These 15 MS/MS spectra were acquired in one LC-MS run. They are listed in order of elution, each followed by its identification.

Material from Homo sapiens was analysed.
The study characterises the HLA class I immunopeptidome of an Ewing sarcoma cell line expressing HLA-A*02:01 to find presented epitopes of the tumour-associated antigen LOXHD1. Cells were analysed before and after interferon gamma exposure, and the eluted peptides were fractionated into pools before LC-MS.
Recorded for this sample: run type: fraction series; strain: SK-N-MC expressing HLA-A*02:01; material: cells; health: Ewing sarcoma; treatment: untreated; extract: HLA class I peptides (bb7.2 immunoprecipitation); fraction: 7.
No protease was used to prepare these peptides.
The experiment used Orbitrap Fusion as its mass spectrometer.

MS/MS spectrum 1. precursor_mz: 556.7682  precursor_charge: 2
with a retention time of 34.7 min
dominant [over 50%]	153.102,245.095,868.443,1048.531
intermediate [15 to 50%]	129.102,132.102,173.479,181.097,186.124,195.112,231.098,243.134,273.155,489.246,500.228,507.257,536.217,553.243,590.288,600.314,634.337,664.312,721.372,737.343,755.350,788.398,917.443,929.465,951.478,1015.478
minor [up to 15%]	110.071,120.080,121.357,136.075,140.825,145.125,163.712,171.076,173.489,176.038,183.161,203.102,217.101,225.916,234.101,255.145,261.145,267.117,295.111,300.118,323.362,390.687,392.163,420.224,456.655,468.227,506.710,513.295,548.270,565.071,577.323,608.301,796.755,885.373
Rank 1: PM[Oxidation]FSGKSTEL
How sure: 99%
Other contenders: none
Modifications: oxidation on M2
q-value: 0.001
Source protein: Thymidine kinase, cytosolic (TK1, P04183)
Protein positions: 27-36
Labelled peaks:
| m/z | ion |
|---|---|
| 132.10 | y1 +L |
| 261.15 | y2 +E |
| 577.32 | y5 +KST |
| 634.34 | y6 +G |
| 721.37 | y7 +S |
| 868.44 | y8 +F |
| 1015.48 | y9 +M[Oxidation] |
| 245.10 | b2 +PM[Oxidation] |
| 392.16 | b3 +F |
| 536.22 | b5 +SG |
| 664.31 | b6 +K |
| 243.13 | y2-H2O |
| 951.48 | y9-CH4SO |
| 181.10 | b2-CH4SO |
| 600.31 | b6-CH4SO |
| 788.40 | b8-CH4SO |
| 917.44 | b9-CH4SO |
| 217.10 | a2 |
| 255.15 | int SGK-H2O |
| 273.16 | int SGK |
| 420.22 | int FSGK |
| 120.08 | immonium F |

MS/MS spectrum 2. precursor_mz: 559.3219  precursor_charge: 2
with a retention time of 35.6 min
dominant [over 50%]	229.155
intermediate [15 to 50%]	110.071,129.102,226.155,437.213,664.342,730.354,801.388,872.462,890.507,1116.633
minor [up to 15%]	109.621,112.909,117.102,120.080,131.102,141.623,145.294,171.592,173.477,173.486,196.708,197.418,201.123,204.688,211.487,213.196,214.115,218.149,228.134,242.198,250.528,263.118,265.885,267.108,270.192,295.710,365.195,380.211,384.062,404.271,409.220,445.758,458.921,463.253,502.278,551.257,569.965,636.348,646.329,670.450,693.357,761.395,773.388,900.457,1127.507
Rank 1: VQHEGLPKPL
How sure: 99%
Other contenders: none
Modifications: none
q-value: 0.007
Labelled peaks:
| m/z | ion |
|---|---|
| 229.16 | y2 +PL |
| 890.51 | y8 |
| 445.76 | y8++ |
| 228.13 | b2 +VQ |
| 365.20 | b3 +H |
| 551.26 | b5 +EG |
| 664.34 | b6 +L |
| 761.40 | b7 +P |
| 646.33 | b6-H2O |
| 872.46 | b8-NH3 |
| 636.35 | a6 |
| 226.16 | int PK |
| 267.11 | int HE |
| 437.21 | int HEGL |
| 110.07 | immonium H |

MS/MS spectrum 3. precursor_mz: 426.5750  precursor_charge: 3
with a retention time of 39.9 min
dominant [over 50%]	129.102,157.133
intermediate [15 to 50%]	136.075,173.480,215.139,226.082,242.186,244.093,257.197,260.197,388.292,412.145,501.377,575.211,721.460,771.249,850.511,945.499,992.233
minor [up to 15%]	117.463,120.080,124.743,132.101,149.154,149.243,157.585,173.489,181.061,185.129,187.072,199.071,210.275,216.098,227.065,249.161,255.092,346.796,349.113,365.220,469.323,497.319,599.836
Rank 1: ALENEGYIKKL
How sure: 99%
Other contenders: none
Modifications: none
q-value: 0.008
Labelled peaks:
| m/z | ion |
|---|---|
| 132.10 | y1 +L |
| 260.20 | y2 +K |
| 388.29 | y3 +K |
| 501.38 | y4 +I |
| 721.46 | y6 +GY |
| 850.51 | y7 +E |
| 185.13 | b2 +AL |
| 242.19 | y2-H2O |
| 157.13 | a2 |
| 136.08 | immonium Y |

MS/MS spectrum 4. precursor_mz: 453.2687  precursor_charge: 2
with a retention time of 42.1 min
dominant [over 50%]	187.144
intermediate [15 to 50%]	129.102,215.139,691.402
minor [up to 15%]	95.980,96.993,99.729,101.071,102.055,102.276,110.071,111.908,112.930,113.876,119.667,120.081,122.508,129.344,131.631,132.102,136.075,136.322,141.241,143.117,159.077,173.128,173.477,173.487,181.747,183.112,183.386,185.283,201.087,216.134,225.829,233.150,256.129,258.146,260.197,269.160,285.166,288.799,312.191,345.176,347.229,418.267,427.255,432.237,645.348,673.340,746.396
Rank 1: TLSSVASKL
How sure: 99%
Other contenders: none
Modifications: none
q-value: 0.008
Source protein: E3 ubiquitin-protein ligase UBR5 (UBR5, O95071)
Protein positions: 450-458
Labelled peaks:
| m/z | ion |
|---|---|
| 132.10 | y1 +L |
| 260.20 | y2 +K |
| 347.23 | y3 +S |
| 418.27 | y4 +A |
| 691.40 | y7 +SSV |
| 215.14 | b2 +TL |
| 187.14 | a2 |
| 159.08 | int AS |
| 216.13 | int SK |
| 258.15 | int SVA |
| 345.18 | int SSVA |

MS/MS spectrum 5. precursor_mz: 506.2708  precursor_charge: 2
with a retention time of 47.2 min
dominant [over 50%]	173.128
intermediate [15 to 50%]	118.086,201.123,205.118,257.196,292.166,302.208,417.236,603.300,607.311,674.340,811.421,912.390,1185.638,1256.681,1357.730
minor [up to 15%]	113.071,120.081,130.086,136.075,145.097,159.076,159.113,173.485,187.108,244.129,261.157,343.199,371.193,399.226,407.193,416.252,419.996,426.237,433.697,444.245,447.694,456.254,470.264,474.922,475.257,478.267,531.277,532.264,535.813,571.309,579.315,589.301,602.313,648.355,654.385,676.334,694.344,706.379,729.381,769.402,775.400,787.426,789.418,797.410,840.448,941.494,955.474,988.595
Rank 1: SIYKDVTSV
How sure: 99%
Other contenders: none
Modifications: none
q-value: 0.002
Source protein: [Pyruvate dehydrogenase [acetyl-transferring]]-phosphatase 2, mitochondrial (PDP2, Q9P2J9)
Protein positions: 196-204
Labelled peaks:
| m/z | ion |
|---|---|
| 118.09 | y1 +V |
| 205.12 | y2 +S |
| 648.36 | y6 |
| 811.42 | y7 +Y |
| 201.12 | b2 +SI |
| 607.31 | b5 +YKD |
| 706.38 | b6 +V |
| 187.11 | y2-H2O |
| 475.26 | b4-NH3 |
| 589.30 | b5-H2O |
| 789.42 | b7-H2O |
| 173.13 | a2 |
| 579.32 | a5 |
| 343.20 | int KDV |
| 407.19 | int YKD |
| 444.25 | int KDVT |
| 136.08 | immonium Y |

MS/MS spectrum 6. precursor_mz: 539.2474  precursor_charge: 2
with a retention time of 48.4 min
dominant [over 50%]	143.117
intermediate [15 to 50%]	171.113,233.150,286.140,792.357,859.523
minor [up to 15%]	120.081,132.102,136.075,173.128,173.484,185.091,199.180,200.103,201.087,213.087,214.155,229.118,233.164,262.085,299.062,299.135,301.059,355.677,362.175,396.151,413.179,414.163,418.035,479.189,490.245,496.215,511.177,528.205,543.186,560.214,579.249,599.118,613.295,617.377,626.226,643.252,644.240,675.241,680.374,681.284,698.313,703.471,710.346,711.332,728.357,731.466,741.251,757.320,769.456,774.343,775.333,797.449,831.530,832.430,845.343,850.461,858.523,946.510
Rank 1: GLDPSNNM[Oxidation]TL
How sure: 99%
Other contenders: none
Modifications: oxidation on M8
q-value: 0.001
Source protein: Nuclear factor of activated T-cells 5 (NFAT5, O94916)
Protein positions: 371-380
Labelled peaks:
| m/z | ion |
|---|---|
| 132.10 | y1 +L |
| 233.15 | y2 +T |
| 792.36 | y7 |
| 171.11 | b2 +GL |
| 286.14 | b3 +D |
| 698.31 | b7 |
| 845.34 | b8 +M[Oxidation] |
| 362.18 | y3-H2O |
| 728.36 | y7-CH4SO |
| 774.34 | y7-H2O |
| 775.33 | y7-NH3 |
| 681.28 | b7-NH3 |
| 143.12 | a2 |
| 185.09 | int PS |
| 213.09 | int DP |
| 229.12 | int LD |
| 262.09 | int NM[Oxidation] |
| 299.14 | int PSN |
| 413.18 | int PSNN |
| 414.16 | int DPSN |
| 560.21 | int PSNNM[Oxidation] |

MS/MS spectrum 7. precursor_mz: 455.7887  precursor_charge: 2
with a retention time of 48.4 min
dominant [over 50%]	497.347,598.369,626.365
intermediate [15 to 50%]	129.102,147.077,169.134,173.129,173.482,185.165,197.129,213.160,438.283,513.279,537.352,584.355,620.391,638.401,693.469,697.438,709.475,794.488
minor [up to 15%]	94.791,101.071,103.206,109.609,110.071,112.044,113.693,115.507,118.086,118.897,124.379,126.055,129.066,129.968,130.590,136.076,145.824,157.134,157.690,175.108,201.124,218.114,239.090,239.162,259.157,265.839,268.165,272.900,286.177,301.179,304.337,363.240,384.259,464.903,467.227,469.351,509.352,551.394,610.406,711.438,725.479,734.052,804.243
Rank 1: KLAALPVAGA
How sure: 99%
Other contenders: none
Modifications: none
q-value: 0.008
Source protein: Syntaxin-17 (STX17, P56962)
Protein positions: 228-237
Labelled peaks:
| m/z | ion |
|---|---|
| 147.08 | y2 +GA |
| 218.11 | y3 +A |
| 384.26 | b4 |
| 497.35 | b5 +L |
| 693.47 | b7 +PV |
| 129.07 | y2-H2O |
| 469.35 | a5 |
| 268.17 | int PVA |

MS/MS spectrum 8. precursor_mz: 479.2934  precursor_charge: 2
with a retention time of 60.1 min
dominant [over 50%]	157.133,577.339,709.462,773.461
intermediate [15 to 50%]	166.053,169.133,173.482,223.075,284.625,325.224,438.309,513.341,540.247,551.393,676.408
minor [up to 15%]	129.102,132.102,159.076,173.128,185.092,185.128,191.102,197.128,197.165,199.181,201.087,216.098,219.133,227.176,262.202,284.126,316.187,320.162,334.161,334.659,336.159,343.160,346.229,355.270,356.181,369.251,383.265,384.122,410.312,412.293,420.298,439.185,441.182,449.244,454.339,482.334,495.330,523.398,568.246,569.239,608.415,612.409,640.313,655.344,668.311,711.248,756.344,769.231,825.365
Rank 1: ALPVKLIGM[Oxidation]
How sure: 99%
Other contenders: none
Modifications: oxidation on M9
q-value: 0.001
Source protein: Ribonucleoside-diphosphate reductase subunit M2 (RRM2, P31350)
Protein positions: 307-315
Labelled peaks:
| m/z | ion |
|---|---|
| 166.05 | y1 +M[Oxidation] |
| 223.08 | y2 +G |
| 336.16 | y3 +I |
| 449.24 | y4 +L |
| 577.34 | y5 +K |
| 676.41 | y6 +V |
| 773.46 | y7 +P |
| 185.13 | b2 +AL |
| 159.08 | y2-CH4SO |
| 513.34 | y5-CH4SO |
| 612.41 | y6-CH4SO |
| 709.46 | y7-CH4SO |
| 157.13 | a2 |
| 325.22 | int PVK |
| 355.27 | int KLI |
| 412.29 | int KLIG |
| 438.31 | int LPVK |
| 454.34 | int VKLI |
| 551.39 | int PVKLI |
| 608.42 | int PVKLIG |

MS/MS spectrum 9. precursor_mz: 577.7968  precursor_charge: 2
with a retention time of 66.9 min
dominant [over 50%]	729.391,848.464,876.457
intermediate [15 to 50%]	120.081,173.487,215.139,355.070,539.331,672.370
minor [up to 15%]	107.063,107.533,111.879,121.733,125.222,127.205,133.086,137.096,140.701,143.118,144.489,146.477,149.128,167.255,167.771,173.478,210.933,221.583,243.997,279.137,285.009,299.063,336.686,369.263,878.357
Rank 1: RLVSTDGFM[Oxidation]L
How sure: 90%
Other contenders: none
Modifications: oxidation on M9
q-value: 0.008
Source protein: Ubiquitin conjugation factor E4 B (UBE4B, O95155)
Protein positions: 679-688
Labelled peaks:
| m/z | ion |
|---|---|
| 279.14 | y2 +M[Oxidation]L |
| 369.26 | b3 +RLV |
| 672.37 | b6 +STD |
| 336.69 | b6++ |
| 729.39 | b7 +G |
| 876.46 | b8 +F |
| 215.14 | y2-CH4SO |
| 539.33 | b5-H2O |
| 848.46 | a8 |
| 120.08 | immonium F |

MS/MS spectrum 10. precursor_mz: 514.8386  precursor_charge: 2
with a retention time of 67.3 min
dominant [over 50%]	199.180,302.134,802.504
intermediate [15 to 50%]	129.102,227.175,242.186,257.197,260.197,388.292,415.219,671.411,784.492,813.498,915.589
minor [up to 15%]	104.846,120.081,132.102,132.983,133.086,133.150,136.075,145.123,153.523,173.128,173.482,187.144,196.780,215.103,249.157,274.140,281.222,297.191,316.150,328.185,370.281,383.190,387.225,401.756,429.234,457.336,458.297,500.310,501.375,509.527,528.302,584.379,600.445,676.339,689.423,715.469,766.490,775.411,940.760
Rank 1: LLSDVLKKL
How sure: 99%
Other contenders: none
Modifications: none
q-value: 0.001
Source protein: BCL-6 corepressor (BCOR, Q6W2J9)
Protein positions: 1665-1673
Labelled peaks:
| m/z | ion |
|---|---|
| 132.10 | y1 +L |
| 260.20 | y2 +K |
| 388.29 | y3 +K |
| 501.38 | y4 +L |
| 600.45 | y5 +V |
| 715.47 | y6 +D |
| 802.50 | y7 +S |
| 401.76 | y7++ |
| 915.59 | y8 +L |
| 458.30 | y8++ |
| 227.18 | b2 +LL |
| 429.23 | b4 +SD |
| 528.30 | b5 +V |
| 242.19 | y2-H2O |
| 370.28 | y3-H2O |
| 784.49 | y7-H2O |
| 199.18 | a2 |
| 500.31 | a5 |
| 215.10 | int DV |
| 257.20 | int KK |
| 302.13 | int SDV |
| 316.15 | int LSD |
| 328.19 | int DVL |
| 415.22 | int LSDV |

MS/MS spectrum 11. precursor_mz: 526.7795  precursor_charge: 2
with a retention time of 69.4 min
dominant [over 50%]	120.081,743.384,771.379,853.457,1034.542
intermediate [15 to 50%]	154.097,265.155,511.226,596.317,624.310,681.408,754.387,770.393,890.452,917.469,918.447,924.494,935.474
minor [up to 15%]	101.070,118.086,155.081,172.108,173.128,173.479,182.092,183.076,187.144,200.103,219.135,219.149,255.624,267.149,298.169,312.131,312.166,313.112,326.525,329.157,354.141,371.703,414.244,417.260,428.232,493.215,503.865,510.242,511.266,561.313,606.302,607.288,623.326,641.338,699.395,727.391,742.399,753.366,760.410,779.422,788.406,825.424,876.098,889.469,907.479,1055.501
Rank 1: QAGDRIFFV
How sure: 99%
Other contenders: none
Modifications: none
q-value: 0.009
Source protein: Mitofusin-2 (MFN2, O95140)
Protein positions: 296-304
Labelled peaks:
| m/z | ion |
|---|---|
| 118.09 | y1 +V |
| 265.16 | y2 +F |
| 681.41 | y5 +RIF |
| 853.46 | y7 +GD |
| 924.49 | y8 +A |
| 200.10 | b2 +QA |
| 641.34 | b6 |
| 788.41 | b7 +F |
| 935.47 | b8 +F |
| 182.09 | b2-H2O |
| 183.08 | b2-NH3 |
| 354.14 | b4-H2O |
| 510.24 | b5-H2O |
| 511.23 | b5-NH3 |
| 255.62 | b5-H2O++ |
| 623.33 | b6-H2O |
| 624.31 | b6-NH3 |
| 312.17 | b6-H2O++ |
| 770.39 | b7-H2O |
| 771.38 | b7-NH3 |
| 917.47 | b8-H2O |
| 918.45 | b8-NH3 |
| 101.07 | a1 |
| 172.11 | a2 |
| 760.41 | a7 |
| 907.48 | a8 |
| 329.16 | int GDR |
| 417.26 | int RIF |
| 120.08 | immonium F |

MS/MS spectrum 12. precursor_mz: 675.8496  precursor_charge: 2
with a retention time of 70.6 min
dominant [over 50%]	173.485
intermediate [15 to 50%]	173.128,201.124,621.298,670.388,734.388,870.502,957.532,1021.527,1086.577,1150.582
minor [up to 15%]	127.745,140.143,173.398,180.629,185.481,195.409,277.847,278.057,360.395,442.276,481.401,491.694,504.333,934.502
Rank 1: SLESSLIDIM[Oxidation]RA
How sure: 90%
Other contenders: none
Modifications: oxidation on M10
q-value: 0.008
Source protein: Cytoplasmic polyadenylation element-binding protein 4 (CPEB4, Q17RY0)
Protein positions: 385-396
Labelled peaks:
| m/z | ion |
|---|---|
| 621.30 | y5 |
| 734.39 | y6 +I |
| 934.50 | y8 +SL |
| 1021.53 | y9 +S |
| 1150.58 | y10 +E |
| 201.12 | b2 +SL |
| 442.28 | y4-CH4SO |
| 670.39 | y6-CH4SO |
| 870.50 | y8-CH4SO |
| 957.53 | y9-CH4SO |
| 1086.58 | y10-CH4SO |
| 173.13 | a2 |

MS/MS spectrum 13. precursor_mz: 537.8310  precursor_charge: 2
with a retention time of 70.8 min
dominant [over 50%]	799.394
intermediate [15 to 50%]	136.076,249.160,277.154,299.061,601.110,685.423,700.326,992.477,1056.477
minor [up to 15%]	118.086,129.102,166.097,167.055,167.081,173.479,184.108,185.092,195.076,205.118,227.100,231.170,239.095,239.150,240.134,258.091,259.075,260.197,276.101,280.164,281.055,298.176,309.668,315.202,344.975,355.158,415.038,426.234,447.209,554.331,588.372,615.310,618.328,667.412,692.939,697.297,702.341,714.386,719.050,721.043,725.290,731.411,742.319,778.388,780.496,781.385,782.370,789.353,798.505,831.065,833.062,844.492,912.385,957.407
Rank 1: YIIPSLQKL
How sure: 99%
Other contenders: none
Modifications: none
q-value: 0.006
Source protein: Protein sidekick-1 (SDK1, Q7Z5N4)
Protein positions: 154-162
Labelled peaks:
| m/z | ion |
|---|---|
| 260.20 | y2 +KL |
| 588.37 | y5 +SLQ |
| 685.42 | y6 +P |
| 798.51 | y7 +I |
| 277.15 | b2 +YI |
| 667.41 | y6-H2O |
| 780.50 | y7-H2O |
| 249.16 | a2 |
| 280.16 | int IPS-H2O |
| 298.18 | int IPS |
| 426.23 | int PSLQ |
| 554.33 | int PSLQK |
| 136.08 | immonium Y |

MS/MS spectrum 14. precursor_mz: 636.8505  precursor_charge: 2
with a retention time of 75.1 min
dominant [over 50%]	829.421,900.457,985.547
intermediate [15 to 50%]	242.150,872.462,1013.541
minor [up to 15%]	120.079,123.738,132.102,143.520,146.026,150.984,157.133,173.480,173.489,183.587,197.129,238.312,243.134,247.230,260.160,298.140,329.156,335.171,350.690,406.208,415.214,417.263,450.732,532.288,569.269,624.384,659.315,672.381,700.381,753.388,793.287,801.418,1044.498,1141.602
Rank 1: FLRDPAEALQL
How sure: 99%
Other contenders: none
Modifications: none
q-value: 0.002
Source protein: Phenylalanine--tRNA ligase alpha subunit (FARSA, Q9Y285)
Protein positions: 278-288
Labelled peaks:
| m/z | ion |
|---|---|
| 132.10 | y1 +L |
| 260.16 | y2 +Q |
| 417.26 | b3 +FLR |
| 532.29 | b4 +D |
| 700.38 | b6 +PA |
| 350.69 | b6++ |
| 829.42 | b7 +E |
| 415.21 | b7++ |
| 900.46 | b8 +A |
| 450.73 | b8++ |
| 1013.54 | b9 +L |
| 1141.60 | b10 +Q |
| 242.15 | y2-H2O |
| 243.13 | y2-NH3 |
| 406.21 | b7-H2O++ |
| 672.38 | a6 |
| 801.42 | a7 |
| 872.46 | a8 |
| 985.55 | a9 |
| 298.14 | int PAE |
| 120.08 | immonium F |

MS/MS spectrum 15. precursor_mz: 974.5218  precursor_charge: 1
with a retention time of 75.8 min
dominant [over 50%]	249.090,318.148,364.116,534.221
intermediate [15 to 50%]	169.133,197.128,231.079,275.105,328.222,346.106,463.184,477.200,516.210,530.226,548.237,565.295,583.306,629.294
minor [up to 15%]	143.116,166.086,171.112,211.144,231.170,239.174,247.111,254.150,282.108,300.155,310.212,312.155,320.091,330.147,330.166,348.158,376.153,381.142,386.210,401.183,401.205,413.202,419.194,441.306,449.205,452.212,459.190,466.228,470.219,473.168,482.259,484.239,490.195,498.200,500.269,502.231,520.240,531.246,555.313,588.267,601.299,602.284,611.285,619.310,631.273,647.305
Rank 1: AVM[Oxidation]TDLPVI
How sure: 99%
Other contenders: none
Modifications: oxidation on M3
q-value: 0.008
Source protein: Protein MON2 homolog (MON2, Q7Z3U7)
Protein positions: 738-746
Labelled peaks:
| m/z | ion |
|---|---|
| 231.17 | y2 +VI |
| 328.22 | y3 +P |
| 441.31 | y4 +L |
| 171.11 | b2 +AV |
| 318.15 | b3 +M[Oxidation] |
| 419.19 | b4 +T |
| 534.22 | b5 +D |
| 647.31 | b6 +L |
| 310.21 | y3-H2O |
| 254.15 | b3-CH4SO |
| 401.18 | b4-H2O |
| 470.22 | b5-CH4SO |
| 516.21 | b5-H2O |
| 583.31 | b6-CH4SO |
| 629.29 | b6-H2O |
| 143.12 | a2 |
| 619.31 | a6 |
| 312.16 | int TDL-H2O |
| 330.15 | int VM[Oxidation]T-H2O |
| 330.17 | int TDL |
| 346.11 | int M[Oxidation]TD-H2O |
| 348.16 | int VM[Oxidation]T |
| 364.12 | int M[Oxidation]TD |
| 463.18 | int VM[Oxidation]TD |
| 477.20 | int M[Oxidation]TDL |